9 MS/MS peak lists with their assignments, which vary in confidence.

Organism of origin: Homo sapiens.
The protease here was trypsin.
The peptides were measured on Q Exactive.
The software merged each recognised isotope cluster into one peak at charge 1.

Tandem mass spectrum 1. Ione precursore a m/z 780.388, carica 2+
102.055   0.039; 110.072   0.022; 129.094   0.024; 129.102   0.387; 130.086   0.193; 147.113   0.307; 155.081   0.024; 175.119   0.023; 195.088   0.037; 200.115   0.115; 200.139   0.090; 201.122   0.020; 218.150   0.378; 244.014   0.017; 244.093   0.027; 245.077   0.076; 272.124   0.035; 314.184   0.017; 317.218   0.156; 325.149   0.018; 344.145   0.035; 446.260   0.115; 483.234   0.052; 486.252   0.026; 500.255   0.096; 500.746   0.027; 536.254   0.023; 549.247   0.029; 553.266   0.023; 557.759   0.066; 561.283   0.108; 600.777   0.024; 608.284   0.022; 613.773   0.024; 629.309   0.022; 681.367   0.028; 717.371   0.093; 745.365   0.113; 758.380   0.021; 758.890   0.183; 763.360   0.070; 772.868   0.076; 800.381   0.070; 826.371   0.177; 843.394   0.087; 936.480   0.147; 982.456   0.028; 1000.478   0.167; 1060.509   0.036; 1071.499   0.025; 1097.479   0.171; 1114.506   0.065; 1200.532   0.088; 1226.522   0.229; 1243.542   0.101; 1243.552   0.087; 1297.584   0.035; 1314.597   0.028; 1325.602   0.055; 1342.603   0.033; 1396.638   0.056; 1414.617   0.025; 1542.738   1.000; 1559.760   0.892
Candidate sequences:
* [+43.0058]-RKGDEVDGVDEVAK | probable, 85%
Labelled peaks: 147.113 [y1 +K] | 218.150 [y2 +A] | 317.218 [y3 +V] | 446.260 [y4 +E] | 561.283 [y5 +D] | 717.371 [y7 +GV] | 1060.509 [y10 +EVD] | 200.115 [b1 +[+43.0058]-R] | 500.255 [b4 +KGD] | 629.309 [b5 +E] | 843.394 [b7 +VD] | 1114.506 [b10 +GVD] | 557.759 [b10++] | 1243.552 [b11 +E] | 1342.603 [b12 +V] | 129.102 [y1-H2O] | 130.086 [y1-NH3] | 200.139 [y2-H2O] | 201.122 [y2-NH3] | 483.234 [b4-NH3] | 826.371 [b7-NH3] | 982.456 [b9-NH3] | 1097.479 [b10-NH3] | 549.247 [b10-NH3++] | 1226.522 [b11-NH3] | 613.773 [b11-NH3++] | 1325.602 [b12-NH3] | 1396.638 [b13-NH3] | 1559.760 [precursor] | 245.077 [int(DE)] | 272.124 [int(VDG)] | 344.145 [int(DEV)] | 102.055 [imm(E)]

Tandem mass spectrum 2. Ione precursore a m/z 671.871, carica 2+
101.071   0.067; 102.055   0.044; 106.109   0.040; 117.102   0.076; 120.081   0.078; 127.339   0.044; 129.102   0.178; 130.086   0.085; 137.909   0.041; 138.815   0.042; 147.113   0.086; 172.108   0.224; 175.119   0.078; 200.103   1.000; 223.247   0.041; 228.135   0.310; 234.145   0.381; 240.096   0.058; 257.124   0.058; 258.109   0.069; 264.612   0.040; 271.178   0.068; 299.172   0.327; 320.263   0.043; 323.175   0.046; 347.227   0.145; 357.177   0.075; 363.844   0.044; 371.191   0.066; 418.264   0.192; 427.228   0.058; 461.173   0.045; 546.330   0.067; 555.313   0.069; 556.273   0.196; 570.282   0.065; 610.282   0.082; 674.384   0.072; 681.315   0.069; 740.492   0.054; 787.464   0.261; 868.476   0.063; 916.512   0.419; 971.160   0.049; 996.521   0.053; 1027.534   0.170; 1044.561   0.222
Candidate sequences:
* [+43.0058]-GVVQELQQAISK | probable, 90%
Labelled peaks: 147.113 [y1 +K] | 234.145 [y2 +S] | 347.227 [y3 +I] | 418.264 [y4 +A] | 546.330 [y5 +Q] | 674.384 [y6 +Q] | 787.464 [y7 +L] | 916.512 [y8 +E] | 1044.561 [y9 +Q] | 200.103 [b2 +[+43.0058]-GV] | 299.172 [b3 +V] | 427.228 [b4 +Q] | 556.273 [b5 +E] | 996.521 [b9] | 129.102 [y1-H2O] | 130.086 [y1-NH3] | 1027.534 [y9-NH3] | 172.108 [a2] | 271.178 [a3] | 228.135 [int(VQ)] | 240.096 [int(QE-H2O)] | 257.124 [int(QQ)] | 258.109 [int(QE)] | 357.177 [int(VQE)] | 371.191 [int(QEL)] | 101.071 [imm(Q)] | 102.055 [imm(E)]

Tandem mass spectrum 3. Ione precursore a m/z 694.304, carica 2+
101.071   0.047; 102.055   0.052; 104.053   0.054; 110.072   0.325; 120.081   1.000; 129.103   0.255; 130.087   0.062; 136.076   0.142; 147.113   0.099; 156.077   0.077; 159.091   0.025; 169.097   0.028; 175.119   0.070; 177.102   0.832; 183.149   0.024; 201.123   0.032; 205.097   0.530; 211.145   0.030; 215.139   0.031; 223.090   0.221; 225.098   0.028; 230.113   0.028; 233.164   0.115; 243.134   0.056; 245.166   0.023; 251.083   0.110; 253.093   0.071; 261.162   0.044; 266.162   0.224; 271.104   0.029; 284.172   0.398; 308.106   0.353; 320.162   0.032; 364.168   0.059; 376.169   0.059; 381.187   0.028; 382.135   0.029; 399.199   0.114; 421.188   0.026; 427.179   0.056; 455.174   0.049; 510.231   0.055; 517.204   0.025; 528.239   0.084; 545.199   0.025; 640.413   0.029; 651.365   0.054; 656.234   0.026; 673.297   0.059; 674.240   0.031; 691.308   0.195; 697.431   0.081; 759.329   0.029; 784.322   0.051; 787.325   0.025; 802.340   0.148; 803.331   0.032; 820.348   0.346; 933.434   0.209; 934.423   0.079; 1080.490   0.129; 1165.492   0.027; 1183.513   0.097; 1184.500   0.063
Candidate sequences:
* GFCFLEYEDHK | secure, 99%
Labelled peaks: 147.113 [y1 +K] | 284.172 [y2 +H] | 399.199 [y3 +D] | 528.239 [y4 +E] | 691.308 [y5 +Y] | 820.348 [y6 +E] | 933.434 [y7 +L] | 1183.513 [y9 +CF] | 205.097 [b2 +GF] | 308.106 [b3 +C] | 455.174 [b4 +F] | 129.103 [y1-H2O] | 130.087 [y1-NH3] | 266.162 [y2-H2O] | 381.187 [y3-H2O] | 510.231 [y4-H2O] | 673.297 [y5-H2O] | 802.340 [y6-H2O] | 1165.492 [y9-H2O] | 177.102 [a2] | 427.179 [a4] | 215.139 [int(LE-CO)] | 223.090 [int(FC-CO)] | 225.098 [int(DH-CO)] | 233.164 [int(FL-CO)] | 243.134 [int(LE)] | 251.083 [int(FC)] | 253.093 [int(DH)] | 261.162 [int(FL)] | 364.168 [int(CFL)] | 382.135 [int(EDH)] | 545.199 [int(YEDH)] | 102.055 [imm(E)] | 110.072 [imm(H)] | 120.081 [imm(F)] | 136.076 [imm(Y)]

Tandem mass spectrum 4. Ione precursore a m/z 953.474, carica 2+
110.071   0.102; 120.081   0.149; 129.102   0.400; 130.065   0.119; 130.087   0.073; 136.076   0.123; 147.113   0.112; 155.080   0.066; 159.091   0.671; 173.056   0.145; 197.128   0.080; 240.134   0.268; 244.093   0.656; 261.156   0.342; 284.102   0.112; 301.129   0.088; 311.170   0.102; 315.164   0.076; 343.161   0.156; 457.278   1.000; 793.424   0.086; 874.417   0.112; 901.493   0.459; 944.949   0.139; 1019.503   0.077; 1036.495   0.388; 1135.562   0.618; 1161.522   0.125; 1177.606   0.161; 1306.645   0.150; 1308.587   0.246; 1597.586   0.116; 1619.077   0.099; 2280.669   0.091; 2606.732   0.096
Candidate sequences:
* [+43.0058]-EAVEKEFEPLLNWMK | probable, 90%
Labelled peaks: 147.113 [y1 +K] | 901.493 [y7] | 1177.606 [y9 +FE] | 1306.645 [y10 +E] | 173.056 [b1 +[+43.0058]-E] | 244.093 [b2 +A] | 343.161 [b3 +V] | 129.102 [y1-H2O] | 130.087 [y1-NH3] | 315.164 [a3] | 120.081 [imm(F)] | 159.091 [imm(W)]

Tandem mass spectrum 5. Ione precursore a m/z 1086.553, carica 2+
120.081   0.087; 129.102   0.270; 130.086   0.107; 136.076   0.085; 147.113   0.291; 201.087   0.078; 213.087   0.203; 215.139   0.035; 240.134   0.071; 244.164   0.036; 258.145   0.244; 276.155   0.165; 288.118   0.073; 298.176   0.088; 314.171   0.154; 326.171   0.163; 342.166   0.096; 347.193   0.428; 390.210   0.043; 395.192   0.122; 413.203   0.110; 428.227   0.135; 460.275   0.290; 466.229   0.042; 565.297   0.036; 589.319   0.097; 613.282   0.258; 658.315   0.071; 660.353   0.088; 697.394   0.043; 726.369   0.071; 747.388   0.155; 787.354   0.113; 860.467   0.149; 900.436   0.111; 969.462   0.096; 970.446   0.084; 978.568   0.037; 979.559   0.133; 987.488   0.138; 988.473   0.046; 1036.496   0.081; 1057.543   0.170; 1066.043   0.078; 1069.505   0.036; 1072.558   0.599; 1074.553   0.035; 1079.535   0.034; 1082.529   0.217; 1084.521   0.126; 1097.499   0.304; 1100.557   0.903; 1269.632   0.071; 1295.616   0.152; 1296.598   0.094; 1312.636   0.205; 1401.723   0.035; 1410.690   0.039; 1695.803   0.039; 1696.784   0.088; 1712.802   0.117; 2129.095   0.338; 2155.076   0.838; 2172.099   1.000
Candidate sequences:
* [+43.0058]-RLDTEELSLPDISAEIAEK | favoured, 75%
Labelled peaks: 147.113 [y1 +K] | 276.155 [y2 +E] | 347.193 [y3 +A] | 460.275 [y4 +I] | 589.319 [y5 +E] | 660.353 [y6 +A] | 747.388 [y7 +S] | 860.467 [y8 +I] | 1072.558 [y10 +PD] | 428.227 [b3 +[+43.0058]-RLD] | 658.315 [b5 +TE] | 787.354 [b6 +E] | 900.436 [b7 +L] | 987.488 [b8 +S] | 1100.557 [b9 +L] | 1312.636 [b11 +PD] | 1712.802 [b15] | 129.102 [y1-H2O] | 130.086 [y1-NH3] | 258.145 [y2-H2O] | 969.462 [b8-H2O] | 970.446 [b8-NH3] | 1082.529 [b9-H2O] | 1295.616 [b11-NH3] | 1695.803 [b15-NH3] | 2172.099 [precursor] | 201.087 [int(AE)] | 213.087 [int(PD)] | 288.118 [int(SAE)] | 298.176 [int(SLP)] | 314.171 [int(AEI)] | 326.171 [int(LPD)] | 413.203 [int(SLPD)] | 613.282 [int(PDISAE)]

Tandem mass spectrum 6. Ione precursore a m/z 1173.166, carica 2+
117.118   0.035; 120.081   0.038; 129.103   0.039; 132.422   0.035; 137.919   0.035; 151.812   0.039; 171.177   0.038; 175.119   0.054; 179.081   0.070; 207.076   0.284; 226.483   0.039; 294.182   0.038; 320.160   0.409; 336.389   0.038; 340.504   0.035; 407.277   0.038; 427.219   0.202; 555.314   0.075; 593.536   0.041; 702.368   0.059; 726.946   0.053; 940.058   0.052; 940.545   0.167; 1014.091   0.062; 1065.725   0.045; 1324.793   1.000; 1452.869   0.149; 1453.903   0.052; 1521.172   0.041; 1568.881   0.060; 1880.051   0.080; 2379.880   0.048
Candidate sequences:
* [+43.0058]-YIFPTLDKPSVVSLQNLIVR | outside chance, 35%
Labelled peaks: 175.119 [y1 +R] | 1324.793 [y12] | 1452.869 [y13 +K] | 726.946 [y13++] | 940.058 [y17++] | 207.076 [b1 +[+43.0058]-Y] | 320.160 [b2 +I] | 179.081 [a1] | 427.219 [int(PTLD)] | 555.314 [int(PTLDK)] | 120.081 [imm(F)]

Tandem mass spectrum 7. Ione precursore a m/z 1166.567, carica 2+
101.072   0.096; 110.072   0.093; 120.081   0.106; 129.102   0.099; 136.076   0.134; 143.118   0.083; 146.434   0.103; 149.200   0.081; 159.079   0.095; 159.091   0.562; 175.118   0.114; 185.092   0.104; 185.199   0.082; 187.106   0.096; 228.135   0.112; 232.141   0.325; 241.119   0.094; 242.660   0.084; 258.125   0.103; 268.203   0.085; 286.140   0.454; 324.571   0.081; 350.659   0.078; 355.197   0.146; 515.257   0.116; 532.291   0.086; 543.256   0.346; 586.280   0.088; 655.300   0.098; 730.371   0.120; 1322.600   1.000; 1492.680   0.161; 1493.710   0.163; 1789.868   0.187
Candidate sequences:
* DVAWAPSIGLPTSTIASCSQDGR | probable, 90%
Labelled peaks: 175.118 [y1 +R] | 232.141 [y2 +G] | 1322.600 [y13] | 1789.868 [y18] | 286.140 [b3 +DVA] | 543.256 [b5 +WA] | 187.106 [a2] | 515.257 [a5] | 185.092 [int(PS)] | 258.125 [int(AW)] | 355.197 [int(PSIG)] | 101.072 [imm(Q)] | 159.091 [imm(W)]

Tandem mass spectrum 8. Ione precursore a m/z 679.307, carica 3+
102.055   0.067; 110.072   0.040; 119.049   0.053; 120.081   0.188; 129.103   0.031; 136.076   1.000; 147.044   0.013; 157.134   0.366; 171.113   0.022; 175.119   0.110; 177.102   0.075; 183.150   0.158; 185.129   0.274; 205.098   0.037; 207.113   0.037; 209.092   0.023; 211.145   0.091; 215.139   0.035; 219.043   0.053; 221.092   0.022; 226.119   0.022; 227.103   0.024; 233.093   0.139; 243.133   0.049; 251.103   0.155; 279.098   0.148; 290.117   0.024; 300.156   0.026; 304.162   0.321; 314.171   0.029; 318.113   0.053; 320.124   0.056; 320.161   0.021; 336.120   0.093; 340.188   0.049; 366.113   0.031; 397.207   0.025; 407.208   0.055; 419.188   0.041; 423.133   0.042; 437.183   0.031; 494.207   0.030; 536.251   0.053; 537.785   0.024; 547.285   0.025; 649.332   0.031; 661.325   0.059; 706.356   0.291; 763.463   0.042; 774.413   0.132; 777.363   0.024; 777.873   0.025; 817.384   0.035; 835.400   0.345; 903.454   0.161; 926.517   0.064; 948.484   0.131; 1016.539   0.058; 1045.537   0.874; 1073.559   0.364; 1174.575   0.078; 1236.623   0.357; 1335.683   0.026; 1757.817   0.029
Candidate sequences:
* YDGFDCVYGLELNKDER | secure, 99%
Labelled peaks: 175.119 [y1 +R] | 304.162 [y2 +E] | 419.188 [y3 +D] | 547.285 [y4 +K] | 661.325 [y5 +N] | 774.413 [y6 +L] | 903.454 [y7 +E] | 1016.539 [y8 +L] | 1073.559 [y9 +G] | 1236.623 [y10 +Y] | 1335.683 [y11 +V] | 777.363 [y13++ +DC] | 1757.817 [y15 +GF] | 279.098 [b2 +YD] | 336.120 [b3 +G] | 318.113 [b3-H2O] | 251.103 [a2] | 171.113 [int(GL)] | 177.102 [int(GF-CO)] | 205.098 [int(GF)] | 215.139 [int(LE-CO)] | 219.043 [int(DC)] | 221.092 [int(YG)] | 243.133 [int(LE)] | 300.156 [int(GLE)] | 320.124 [int(DGF)] | 320.161 [int(VYG)] | 366.113 [int(FDC)] | 423.133 [int(GFDC)] | 102.055 [imm(E)] | 120.081 [imm(F)] | 136.076 [imm(Y)]

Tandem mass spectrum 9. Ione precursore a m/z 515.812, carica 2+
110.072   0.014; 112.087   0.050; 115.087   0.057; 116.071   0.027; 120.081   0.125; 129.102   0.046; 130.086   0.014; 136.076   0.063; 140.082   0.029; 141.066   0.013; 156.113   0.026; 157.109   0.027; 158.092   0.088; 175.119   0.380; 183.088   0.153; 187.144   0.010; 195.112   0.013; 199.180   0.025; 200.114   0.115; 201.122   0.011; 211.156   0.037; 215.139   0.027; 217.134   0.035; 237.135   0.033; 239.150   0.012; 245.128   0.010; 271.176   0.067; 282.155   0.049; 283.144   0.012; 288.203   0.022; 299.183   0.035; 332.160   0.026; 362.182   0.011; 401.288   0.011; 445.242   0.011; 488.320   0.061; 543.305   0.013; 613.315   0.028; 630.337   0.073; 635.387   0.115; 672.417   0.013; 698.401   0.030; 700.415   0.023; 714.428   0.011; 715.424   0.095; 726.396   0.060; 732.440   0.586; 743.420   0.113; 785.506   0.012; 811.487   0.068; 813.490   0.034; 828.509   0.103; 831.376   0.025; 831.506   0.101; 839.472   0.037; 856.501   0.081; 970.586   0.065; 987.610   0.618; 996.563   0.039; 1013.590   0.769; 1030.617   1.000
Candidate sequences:
* [+43.0058]-RVPFSLLR | probable, 90%
Labelled peaks: 175.119 [y1 +R] | 288.203 [y2 +L] | 401.288 [y3 +L] | 488.320 [y4 +S] | 635.387 [y5 +F] | 732.440 [y6 +P] | 831.506 [y7 +V] | 200.114 [b1 +[+43.0058]-R] | 299.183 [b2 +V] | 543.305 [b4 +PF] | 630.337 [b5 +S] | 743.420 [b6 +L] | 856.501 [b7 +L] | 157.109 [y1-H2O] | 158.092 [y1-NH3] | 271.176 [y2-NH3] | 714.428 [y6-H2O] | 282.155 [b2-NH3] | 613.315 [b5-NH3] | 726.396 [b6-NH3] | 839.472 [b7-NH3] | 715.424 [a6] | 828.509 [a7] | 1030.617 [precursor] | 332.160 [int(PFS)] | 445.242 [int(PFSL)] | 112.087 [imm(R-NH3)] | 120.081 [imm(F)]